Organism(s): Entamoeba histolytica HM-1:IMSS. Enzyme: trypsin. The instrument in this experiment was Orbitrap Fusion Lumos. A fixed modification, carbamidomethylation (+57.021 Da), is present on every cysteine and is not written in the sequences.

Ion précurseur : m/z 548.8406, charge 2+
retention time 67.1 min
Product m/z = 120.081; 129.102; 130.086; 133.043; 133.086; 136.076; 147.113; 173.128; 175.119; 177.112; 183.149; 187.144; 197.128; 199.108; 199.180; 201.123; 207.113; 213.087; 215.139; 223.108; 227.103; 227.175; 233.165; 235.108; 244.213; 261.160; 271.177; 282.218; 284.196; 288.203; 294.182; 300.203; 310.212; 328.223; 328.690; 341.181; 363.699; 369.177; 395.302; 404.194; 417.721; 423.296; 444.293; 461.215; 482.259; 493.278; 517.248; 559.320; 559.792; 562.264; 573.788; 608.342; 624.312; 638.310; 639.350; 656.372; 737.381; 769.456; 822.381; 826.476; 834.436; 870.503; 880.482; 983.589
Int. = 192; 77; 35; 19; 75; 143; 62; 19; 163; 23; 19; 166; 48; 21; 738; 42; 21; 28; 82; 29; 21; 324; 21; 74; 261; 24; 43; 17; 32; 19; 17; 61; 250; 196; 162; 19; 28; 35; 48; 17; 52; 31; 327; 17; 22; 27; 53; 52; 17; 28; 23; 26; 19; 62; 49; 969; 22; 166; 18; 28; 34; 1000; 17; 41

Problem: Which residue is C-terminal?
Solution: Arginine (R)

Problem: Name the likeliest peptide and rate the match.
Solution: LITLPDGVIR 99%

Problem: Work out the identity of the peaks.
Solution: y1+ 175.119, IT-CO internal 187.144, IT-H2O internal 197.128, a2+ 199.180, PD internal 213.087, IT internal 215.139, b2+ 227.175, y2-NH3+ 271.177, y2+ 288.203, b3-H2O+ 310.212, b3+ 328.223, y6++ 328.690, PDGV internal 369.177, b4-H2O+ 423.296, y4+ 444.293, PDGVI internal 482.259, y5+ 559.320, y6-NH3+ 639.350, y6+ 656.372, y7+ 769.456, y8+ 870.503, y9+ 983.589

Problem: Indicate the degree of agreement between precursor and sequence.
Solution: With a calculated m/z of 548.8399, the error comes to +1.3 ppm.

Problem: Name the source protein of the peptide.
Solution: Protein farnesyltransferase subunit beta (EHI_006190, A0A8U0WPW2), residues 102 to 111.

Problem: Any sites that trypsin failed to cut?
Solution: There are none.